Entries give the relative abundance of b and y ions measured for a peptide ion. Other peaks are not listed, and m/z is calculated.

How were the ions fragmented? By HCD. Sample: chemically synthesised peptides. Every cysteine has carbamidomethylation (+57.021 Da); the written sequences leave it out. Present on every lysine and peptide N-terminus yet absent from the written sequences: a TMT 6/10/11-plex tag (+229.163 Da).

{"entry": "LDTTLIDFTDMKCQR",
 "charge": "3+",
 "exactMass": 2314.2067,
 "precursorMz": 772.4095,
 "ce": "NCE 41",
 "mz_array": [175.119,303.178,343.254,458.281,463.208,476.257,559.329,657.828,660.377,771.884,773.461,886.545,951.507,1001.572,1066.533,1167.581,1314.650,1364.715,1429.677,1542.761],
 "intensity_array": [70,9,66,84,14,60,31,37,80,5,100,17,26,41,10,12,13,6,16,6],
 "annotation": ["y1","y2","b1","b2","y3","y5 2+","b3","y8 2+","b4","y10 2+","b5","b6","y5","b7","y6","y7","y8","b10","y9","y10"]}

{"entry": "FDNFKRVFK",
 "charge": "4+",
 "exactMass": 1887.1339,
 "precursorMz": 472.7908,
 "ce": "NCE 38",
 "mz_array": [262.176,376.276,377.239,389.760,422.917,428.285,455.940,466.299,492.266,504.641,523.344,555.821,606.308,622.413],
 "intensity_array": [3,47,12,3,13,3,2,100,77,9,69,22,30,27],
 "annotation": ["y2 2+","y1","b1","y4 2+","b6 3+","y6 3+","b7 3+","y7 3+","b2","y8 3+","y2","b5 2+","b3","y3"]}

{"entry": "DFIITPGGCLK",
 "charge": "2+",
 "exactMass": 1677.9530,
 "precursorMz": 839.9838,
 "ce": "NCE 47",
 "mz_array": [345.197,376.276,489.360,492.266,605.350,649.390,706.412,718.434,763.433,819.481,860.486,961.534],
 "intensity_array": [100,20,7,87,41,4,4,11,6,3,18,3],
 "annotation": ["b1","y1","y2","b2","b3","y3","y4","b4","y5","b5","y6","y7"]}

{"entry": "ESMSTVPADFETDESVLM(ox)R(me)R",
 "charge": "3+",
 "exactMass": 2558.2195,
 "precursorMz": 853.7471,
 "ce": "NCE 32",
 "mz_array": [175.119,359.213,396.231,446.245,460.753,518.266,568.790,577.285,664.317,706.846,764.359,765.365,848.404,864.433,948.462,1101.014,1147.550,1193.061,1639.736],
 "intensity_array": [22,25,17,8,62,6,10,7,8,57,7,37,41,100,8,12,40,9,13],
 "annotation": ["y1","b1","y6 2+","b2","y7 2+","y8 2+","y9 2+","b3","b4","y11 2+","y12 2+","b5","y14 2+","b6","y16 2+","y19 2+","b9","b19 2+","b13"]}

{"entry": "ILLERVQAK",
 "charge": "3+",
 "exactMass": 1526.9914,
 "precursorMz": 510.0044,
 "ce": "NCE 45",
 "mz_array": [224.160,343.254,376.276,415.774,427.787,447.313,456.338,477.321,480.295,536.837,541.350,569.422,575.371,576.869,593.379,674.440,698.465,953.635,959.584,1072.668,1185.752],
 "intensity_array": [2,80,57,16,14,67,100,1,3,7,6,50,33,1,15,22,26,1,1,2,2],
 "annotation": ["y2 2+","b1","y1","y5 2+","b5 2+","y2","b2","b6 2+","y6 2+","y7 2+","b7 2+","b3","y3","b8 2+","y8 2+","y4","b4","b6","y6","y7","y8"]}

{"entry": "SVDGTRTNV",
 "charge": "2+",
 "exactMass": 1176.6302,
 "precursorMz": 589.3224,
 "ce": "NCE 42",
 "mz_array": [118.086,232.129,317.202,333.177,416.271,423.238,473.761,489.278,530.783,531.298,588.319,590.326,647.347,689.367,762.374,861.442],
 "intensity_array": [2,5,32,3,20,14,7,3,7,100,24,23,85,16,17,8],
 "annotation": ["y1","y2","b1","y3","b2","b6 2+","b7 2+","y4","b8 2+","b3","b4","y5","y6","b5","y7","y8"]}